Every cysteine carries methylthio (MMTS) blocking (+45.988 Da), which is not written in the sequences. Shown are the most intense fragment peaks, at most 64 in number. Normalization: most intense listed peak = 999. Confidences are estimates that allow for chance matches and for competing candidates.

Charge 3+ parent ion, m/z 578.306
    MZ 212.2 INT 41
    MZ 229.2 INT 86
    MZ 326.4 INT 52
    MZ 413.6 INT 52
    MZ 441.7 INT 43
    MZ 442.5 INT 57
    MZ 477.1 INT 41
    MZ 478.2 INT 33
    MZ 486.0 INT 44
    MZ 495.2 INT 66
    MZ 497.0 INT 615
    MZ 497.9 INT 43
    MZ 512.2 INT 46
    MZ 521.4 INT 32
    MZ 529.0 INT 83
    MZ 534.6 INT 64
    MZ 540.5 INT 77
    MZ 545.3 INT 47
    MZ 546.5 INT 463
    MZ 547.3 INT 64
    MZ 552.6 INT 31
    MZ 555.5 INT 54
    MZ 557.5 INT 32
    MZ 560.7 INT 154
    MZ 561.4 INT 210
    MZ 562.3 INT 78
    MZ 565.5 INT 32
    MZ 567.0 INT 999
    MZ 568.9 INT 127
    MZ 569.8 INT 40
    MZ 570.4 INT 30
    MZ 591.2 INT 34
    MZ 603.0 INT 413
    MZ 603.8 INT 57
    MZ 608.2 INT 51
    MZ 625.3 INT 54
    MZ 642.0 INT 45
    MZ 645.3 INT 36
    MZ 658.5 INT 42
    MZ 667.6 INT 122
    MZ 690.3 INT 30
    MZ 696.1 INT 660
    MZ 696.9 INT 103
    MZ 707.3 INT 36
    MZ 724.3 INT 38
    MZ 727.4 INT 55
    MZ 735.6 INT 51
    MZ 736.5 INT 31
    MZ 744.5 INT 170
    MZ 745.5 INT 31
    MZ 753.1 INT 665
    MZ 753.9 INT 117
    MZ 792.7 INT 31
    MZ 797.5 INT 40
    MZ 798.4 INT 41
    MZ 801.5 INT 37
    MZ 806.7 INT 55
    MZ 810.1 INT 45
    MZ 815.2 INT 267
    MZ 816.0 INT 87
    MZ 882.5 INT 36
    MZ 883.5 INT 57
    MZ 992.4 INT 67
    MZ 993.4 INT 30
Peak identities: 645.3: y(6), 992.4: y(9) +PLH, 497.0: y(9)^2, 603.0: y(11)^2 +IV, 667.6: y(12)^2 +E, 696.1: y(13)^2 +G, 753.1: y(14)^2 +N, 810.1: y(15)^2 +N, 229.2: b(2) +NN, 529.0: b(5) +NGE, 512.2: b(5)-NH3, 625.3: b(6)-NH3, 724.3: b(7)-NH3, 546.5: y(10)^2 or y(5), 993.4: y(9) 13C
Potential peptides:
* NNNGEIVPLHVQVGDK (99%)
Calculated monoisotopic mass: 1731.8904 Da
Matched intensity: 46%
Cleavages seen: 7 of 15
Source protein: 10 kDa heat shock protein, mitochondrial (BEMITA_LOCUS8462, A0A9P0AEP9)
Protein positions: 83-98
Protein's organism: Bemisia tabaci
Stretches of unproven order: I6-V7, P8-H10, V11-K16

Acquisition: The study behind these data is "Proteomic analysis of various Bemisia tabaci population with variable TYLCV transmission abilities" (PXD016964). The sample was prepared from Bemisia tabaci. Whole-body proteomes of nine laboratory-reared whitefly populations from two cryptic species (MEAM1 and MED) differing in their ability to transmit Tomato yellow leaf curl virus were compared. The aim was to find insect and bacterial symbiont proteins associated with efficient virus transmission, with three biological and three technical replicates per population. Proteins were digested with trypsin. Instrument = LTQ Orbitrap Velos. Fragment m/z values are accurate only to about 0.5.